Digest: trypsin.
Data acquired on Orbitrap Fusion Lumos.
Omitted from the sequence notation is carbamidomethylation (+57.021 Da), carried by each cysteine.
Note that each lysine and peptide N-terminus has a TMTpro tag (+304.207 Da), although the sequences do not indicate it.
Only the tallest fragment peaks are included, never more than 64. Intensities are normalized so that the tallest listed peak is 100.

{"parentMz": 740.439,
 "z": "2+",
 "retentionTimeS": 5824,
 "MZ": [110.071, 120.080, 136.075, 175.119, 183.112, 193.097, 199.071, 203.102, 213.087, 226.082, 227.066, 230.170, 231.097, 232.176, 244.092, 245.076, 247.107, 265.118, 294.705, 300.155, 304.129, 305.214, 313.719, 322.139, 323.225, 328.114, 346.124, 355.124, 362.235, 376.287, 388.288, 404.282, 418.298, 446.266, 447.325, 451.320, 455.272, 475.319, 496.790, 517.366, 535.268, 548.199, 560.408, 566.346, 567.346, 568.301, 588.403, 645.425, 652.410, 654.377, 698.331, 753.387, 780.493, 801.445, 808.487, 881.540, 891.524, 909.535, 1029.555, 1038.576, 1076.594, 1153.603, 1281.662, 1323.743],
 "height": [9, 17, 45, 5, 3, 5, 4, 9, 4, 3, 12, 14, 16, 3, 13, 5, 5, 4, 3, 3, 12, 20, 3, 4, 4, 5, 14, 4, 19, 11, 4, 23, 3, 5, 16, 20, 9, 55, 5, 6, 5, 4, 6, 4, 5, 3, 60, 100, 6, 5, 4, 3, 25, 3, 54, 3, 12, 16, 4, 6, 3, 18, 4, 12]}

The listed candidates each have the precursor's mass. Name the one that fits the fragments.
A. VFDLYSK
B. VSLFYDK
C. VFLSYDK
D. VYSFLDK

Choice D, VYSFLDK.

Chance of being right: 0.99
What each peak is: 451.320: y1, 566.346: y2, 1076.594: y6, 404.282: b1, 567.346: b2, 654.377: b3, 801.445: b4, 1029.555: b6, 808.487: y4-H2O, 376.287: a1, 120.080: imm(F), 136.075: imm(Y), 305.214: intact tag